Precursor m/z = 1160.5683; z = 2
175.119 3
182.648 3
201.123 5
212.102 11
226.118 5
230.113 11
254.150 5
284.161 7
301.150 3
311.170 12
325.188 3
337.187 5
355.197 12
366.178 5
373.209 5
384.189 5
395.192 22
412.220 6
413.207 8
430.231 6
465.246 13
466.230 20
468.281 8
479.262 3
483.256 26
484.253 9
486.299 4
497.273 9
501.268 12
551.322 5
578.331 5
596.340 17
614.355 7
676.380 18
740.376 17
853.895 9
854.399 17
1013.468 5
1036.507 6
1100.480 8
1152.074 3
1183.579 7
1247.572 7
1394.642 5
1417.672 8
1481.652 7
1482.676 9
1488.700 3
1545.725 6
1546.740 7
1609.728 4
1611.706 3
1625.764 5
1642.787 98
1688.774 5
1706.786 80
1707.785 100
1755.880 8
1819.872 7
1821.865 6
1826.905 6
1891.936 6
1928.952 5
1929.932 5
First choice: QTVTALPGASFFSSADSFAM(+15.99)IR (prob. 99%)
PTMs: oxidation on M20 | Elemental formula: C103H158N26O33S | Calculated monoisotopic mass: 2319.1205 Da | Precursor error: +0.7 ppm | Share of listed intensity explained: 72%
Peak labels: 175.12 (y1+), 212.10 (b2-H2O+), 226.12 (internal-PGA), 230.11 (b2+), 311.17 (b3-H2O+), 373.21 (internal-TVTA), 412.22 (b4-H2O+), 413.21 (b4-NH3+), 430.23 (b4+), 483.26 (b5-H2O+), 501.27 (b5+), 596.34 (b6-H2O+), 614.36 (b6+), 676.38 (y6-CH4SO+), 740.38 (y6+), 853.90 (y16++), 854.40 (y16++ isotope), 1013.47 (y9+), 1036.51 (y10-CH4SO+), 1183.58 (y11-CH4SO+), 1247.57 (y11+), 1394.64 (y12+), 1417.67 (y13-CH4SO+), 1545.73 (y15-CH4SO+), 1546.74 (y15-CH4SO+ isotope), 1609.73 (y15+), 1642.79 (y16-CH4SO+), 1688.77 (y16-H2O+), 1706.79 (y16+), 1707.79 (y16+ isotope), 1755.88 (y17-CH4SO+), 1819.87 (y17+), 1826.91 (y18-CH4SO+)

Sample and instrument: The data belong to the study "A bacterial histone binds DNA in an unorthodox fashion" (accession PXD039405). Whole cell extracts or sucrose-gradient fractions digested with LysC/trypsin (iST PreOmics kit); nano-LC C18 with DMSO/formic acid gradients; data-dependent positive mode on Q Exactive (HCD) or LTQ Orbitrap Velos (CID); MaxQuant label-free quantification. Recorded for this sample: organism: Bdellovibrio bacteriovorus; material: cells; extract: whole cell extract; method: Q Exactive, HCD, 120 min gradient. Digestion protease: trypsin. MS2 fragmentation method: HCD.